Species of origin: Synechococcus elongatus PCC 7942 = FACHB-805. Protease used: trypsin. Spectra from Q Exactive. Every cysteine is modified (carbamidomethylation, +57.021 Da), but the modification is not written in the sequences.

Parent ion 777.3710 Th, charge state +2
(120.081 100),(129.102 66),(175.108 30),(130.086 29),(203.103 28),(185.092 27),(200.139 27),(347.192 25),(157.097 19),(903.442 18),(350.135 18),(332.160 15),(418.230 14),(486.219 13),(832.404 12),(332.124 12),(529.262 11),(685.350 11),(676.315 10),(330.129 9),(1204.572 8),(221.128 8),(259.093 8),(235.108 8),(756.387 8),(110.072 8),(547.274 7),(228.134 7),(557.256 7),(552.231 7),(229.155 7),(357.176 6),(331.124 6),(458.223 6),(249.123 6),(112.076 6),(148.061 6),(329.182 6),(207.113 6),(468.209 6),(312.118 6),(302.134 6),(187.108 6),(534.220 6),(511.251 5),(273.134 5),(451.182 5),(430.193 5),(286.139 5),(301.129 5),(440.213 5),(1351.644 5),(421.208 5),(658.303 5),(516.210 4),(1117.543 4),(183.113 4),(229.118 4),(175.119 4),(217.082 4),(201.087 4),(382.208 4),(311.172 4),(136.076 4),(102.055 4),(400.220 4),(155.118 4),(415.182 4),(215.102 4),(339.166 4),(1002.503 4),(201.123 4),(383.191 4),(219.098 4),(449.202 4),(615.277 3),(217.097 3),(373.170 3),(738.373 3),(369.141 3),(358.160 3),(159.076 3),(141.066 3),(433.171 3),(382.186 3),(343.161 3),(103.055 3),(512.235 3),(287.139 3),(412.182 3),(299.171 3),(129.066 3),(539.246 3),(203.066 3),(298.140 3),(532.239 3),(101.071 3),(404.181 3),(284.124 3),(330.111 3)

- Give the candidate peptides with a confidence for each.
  {"TTFSDVAGVEEAKAE": 0.99}

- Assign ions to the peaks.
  {"101.071": "internal AG-CO", "102.055": "immonium E", "120.081": "immonium F", "129.066": "internal AG", "129.102": "internal GV-CO", "148.061": "y1", "157.097": "internal GV", "175.108": "a2", "185.092": "b2-H2O", "187.108": "internal DV-CO", "200.139": "internal AK", "201.087": "y2-H2O", "201.123": "internal VE-CO", "203.066": "internal SD", "203.103": "b2", "207.113": "internal FS-CO", "215.102": "internal DV", "217.097": "internal FS-H2O", "219.098": "y2", "221.128": "internal TF-CO", "228.134": "internal VAG", "229.118": "internal VE", "235.108": "internal FS", "249.123": "internal TF", "259.093": "internal EE", "284.124": "internal SDV-H2O", "286.139": "internal DVA", "302.134": "internal SDV", "312.118": "internal EEA-H2O", "329.182": "y3-H2O", "330.129": "internal EEA", "332.124": "internal FSD-H2O", "332.160": "b3-H2O", "343.161": "internal DVAG", "347.192": "y3", "350.135": "internal FSD", "357.176": "internal AGVE", "358.160": "internal VEE", "373.170": "internal SDVA", "400.220": "y4-H2O", "415.182": "internal GVEE", "418.230": "y4", "449.202": "internal FSDV", "451.182": "internal TFSD", "458.223": "internal EEAK", "529.262": "y5-H2O", "534.220": "b5-H2O", "547.274": "y5", "552.231": "b5", "658.303": "y6-H2O", "676.315": "y6", "832.404": "y8", "903.442": "y9", "1002.503": "y10", "1117.543": "y11", "1204.572": "y12", "1351.644": "y13"}

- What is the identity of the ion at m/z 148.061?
  Ion y1 is the peak at m/z 148.061: the last residue (E), charge 1+.

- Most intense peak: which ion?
  At m/z 120.081: immonium F, corresponding to the immonium ion of phenylalanine.

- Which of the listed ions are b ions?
  b2 and b5.

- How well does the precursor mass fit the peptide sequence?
  With a calculated m/z of 777.3701, the error comes to +1.1 ppm.